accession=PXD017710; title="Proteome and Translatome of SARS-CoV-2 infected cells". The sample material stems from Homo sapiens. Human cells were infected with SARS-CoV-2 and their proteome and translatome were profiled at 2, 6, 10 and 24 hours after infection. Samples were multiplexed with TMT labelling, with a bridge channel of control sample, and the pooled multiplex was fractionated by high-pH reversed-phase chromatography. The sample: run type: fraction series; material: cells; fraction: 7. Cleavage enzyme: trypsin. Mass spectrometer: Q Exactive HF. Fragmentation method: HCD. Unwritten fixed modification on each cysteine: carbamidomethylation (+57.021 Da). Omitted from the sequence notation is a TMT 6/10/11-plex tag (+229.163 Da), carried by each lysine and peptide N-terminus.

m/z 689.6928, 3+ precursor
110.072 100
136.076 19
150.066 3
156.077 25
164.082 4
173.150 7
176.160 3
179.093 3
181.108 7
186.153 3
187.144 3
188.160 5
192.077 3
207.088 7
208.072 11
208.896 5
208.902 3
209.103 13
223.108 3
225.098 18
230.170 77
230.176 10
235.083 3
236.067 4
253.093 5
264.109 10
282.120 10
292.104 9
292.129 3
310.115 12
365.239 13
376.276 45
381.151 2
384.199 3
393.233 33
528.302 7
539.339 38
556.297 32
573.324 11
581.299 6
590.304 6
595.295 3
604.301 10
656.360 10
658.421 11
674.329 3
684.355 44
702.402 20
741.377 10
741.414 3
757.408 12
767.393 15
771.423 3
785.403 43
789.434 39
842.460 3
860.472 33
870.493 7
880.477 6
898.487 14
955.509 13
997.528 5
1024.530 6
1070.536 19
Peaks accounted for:
ion	m/z
y1	376.276
y2	539.339
y3	702.402
y4	789.434
y5	860.472
y6	997.528
b1	393.233
b2	556.297
b3	684.355
b4	785.403
b5	898.487
b6	955.509
b7	1070.536
b8++	604.301
y4-H2O	771.423
y5-H2O	842.460
b4-H2O	767.393
b5-H2O	880.477
b8-H2O++	595.295
b10-H2O++	674.329
a1	365.239
a2	528.302
a3	656.360
a4	757.408
a5	870.493
internal HA-CO	181.108
internal HA	209.103
internal N[+0.9840]H-CO	225.098
internal N[+0.9840]H	253.093
internal YQ	292.129
internal GN[+0.9840]H	310.115
internal GN[+0.9840]HA	381.151
imm. H	110.072
imm. Y	136.076
intact tag	230.170
Suggested sequence: YYQTIGN[+0.9840]HASYYK
Match confidence: high, 99%
Molecular formula: C91[13C]8H141N19[15N]2O27; Calculated monoisotopic mass: 2066.0515 Da; Mass error: +2.5 ppm; Matched intensity: 79%; Bond coverage: 12 of 12; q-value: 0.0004; Precursor neutral mass: 2066.057 Da; Residues the ladder does not order: none